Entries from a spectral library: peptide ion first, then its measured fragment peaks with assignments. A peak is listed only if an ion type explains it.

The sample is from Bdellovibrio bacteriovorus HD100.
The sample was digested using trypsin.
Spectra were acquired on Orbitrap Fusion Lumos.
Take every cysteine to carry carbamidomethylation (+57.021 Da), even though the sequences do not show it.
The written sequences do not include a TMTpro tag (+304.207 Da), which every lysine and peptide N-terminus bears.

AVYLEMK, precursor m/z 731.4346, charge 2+
1) 305.213:61 <intact tag>
2) 376.251:61 <b1>
3) 451.319:100 <y1>
4) 475.320:44 <b2>
5) 582.357:38 <y2>
6) 638.384:48 <b3>
7) 711.399:25 <y3>
8) 751.471:24 <b4>
9) 824.487:15 <y4>
10) 880.511:45 <b5>
11) 987.548:16 <y5>
12) 1086.626:17 <y6>
Posterior probability: 99%